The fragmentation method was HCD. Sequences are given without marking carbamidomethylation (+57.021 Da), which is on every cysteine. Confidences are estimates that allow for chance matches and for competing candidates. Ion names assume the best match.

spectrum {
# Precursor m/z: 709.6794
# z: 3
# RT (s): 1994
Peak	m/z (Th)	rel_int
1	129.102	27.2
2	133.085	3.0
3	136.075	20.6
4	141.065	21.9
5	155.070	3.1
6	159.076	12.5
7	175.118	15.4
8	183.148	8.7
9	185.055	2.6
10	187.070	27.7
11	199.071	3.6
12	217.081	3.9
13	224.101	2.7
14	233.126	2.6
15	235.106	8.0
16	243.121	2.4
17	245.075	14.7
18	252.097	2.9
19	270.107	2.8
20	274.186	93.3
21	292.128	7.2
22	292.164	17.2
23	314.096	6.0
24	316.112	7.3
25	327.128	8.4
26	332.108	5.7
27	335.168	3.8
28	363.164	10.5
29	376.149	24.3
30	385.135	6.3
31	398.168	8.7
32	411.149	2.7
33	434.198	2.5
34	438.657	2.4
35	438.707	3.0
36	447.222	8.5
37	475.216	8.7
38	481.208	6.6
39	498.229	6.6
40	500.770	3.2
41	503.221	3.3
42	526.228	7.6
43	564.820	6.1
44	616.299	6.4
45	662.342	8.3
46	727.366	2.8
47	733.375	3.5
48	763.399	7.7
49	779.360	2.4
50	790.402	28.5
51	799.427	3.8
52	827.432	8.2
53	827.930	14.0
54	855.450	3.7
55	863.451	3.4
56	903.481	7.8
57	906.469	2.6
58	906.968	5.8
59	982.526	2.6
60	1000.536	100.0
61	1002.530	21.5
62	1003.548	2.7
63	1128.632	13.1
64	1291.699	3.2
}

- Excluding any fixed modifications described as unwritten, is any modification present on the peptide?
  No, none.

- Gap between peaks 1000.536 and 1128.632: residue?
  Delta = 128.096; match: lysine (K) (residue mass 128.095).

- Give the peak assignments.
  imm. Y (136.075), a2 (159.076), y1 (175.118), b2 (187.070), internal ES-18 (199.071), internal ES (217.081), internal AY (235.106), internal DE (245.075), y2 (274.186), internal GAY (292.128), internal YK (292.164), internal DES-18 (314.096), b3 (316.112), internal DES (332.108), internal AGAY (363.164), b4-18 (385.135), internal YAY (398.168), y10^2+ (500.770), y11^2+ (564.820), y6 (662.342), y7 (733.375), y14^2+ (763.399), y8 (790.402), y16^2+ (827.432), y16^2+ isotope (827.930), y9 (903.481), y18^2+ (906.469), y10-18 (982.526), y10 (1000.536), y11 (1128.632), y12 (1291.699)

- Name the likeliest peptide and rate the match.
  * ADESAGAYAYKPIGASSVDVR: near certain